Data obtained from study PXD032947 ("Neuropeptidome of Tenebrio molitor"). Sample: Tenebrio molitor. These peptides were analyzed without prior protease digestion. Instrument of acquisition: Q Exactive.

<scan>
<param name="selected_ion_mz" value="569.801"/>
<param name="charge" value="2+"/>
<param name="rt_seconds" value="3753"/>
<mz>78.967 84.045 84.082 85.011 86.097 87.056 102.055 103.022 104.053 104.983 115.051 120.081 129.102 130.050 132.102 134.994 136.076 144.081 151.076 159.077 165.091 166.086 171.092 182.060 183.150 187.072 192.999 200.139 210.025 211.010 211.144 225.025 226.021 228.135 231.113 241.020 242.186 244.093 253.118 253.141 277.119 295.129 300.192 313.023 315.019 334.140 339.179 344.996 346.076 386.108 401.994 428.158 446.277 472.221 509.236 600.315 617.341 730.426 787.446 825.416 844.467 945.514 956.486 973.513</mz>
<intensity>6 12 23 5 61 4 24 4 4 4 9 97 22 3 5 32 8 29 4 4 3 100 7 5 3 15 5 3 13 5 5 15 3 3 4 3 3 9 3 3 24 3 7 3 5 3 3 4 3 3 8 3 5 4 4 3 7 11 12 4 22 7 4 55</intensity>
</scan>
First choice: KLGFGNLGGEF
Assignment confidence: confident
Mods: none
Molecular formula: C53H79N13O15
Bond coverage: 7 of 10
Observed mass: 1137.587 Da
Order not shown by the fragments: K1-L2, G3-F4, G5-N6
Identified fragments: 166.09 y(1); 295.13 y(2); 242.19 b(2); 446.28 b(4); 617.34 b(6); 730.43 b(7); 787.45 b(8); 844.47 b(9); 973.51 b(10); 277.12 y(2)-H2O; 334.14 y(3)-H2O; 600.32 b(6)-NH3; 956.49 b(10)-NH3; 945.51 a(10); 115.05 int(GG); 159.08 int(GE-CO); 187.07 int(GE); 200.14 int(NL-CO); 228.14 int(NL); 244.09 int(GGE); 84.05 imm(E-H2O); 84.08 imm(K-NH3); 86.10 imm(L/I); 87.06 imm(N); 102.06 imm(E); 120.08 imm(F)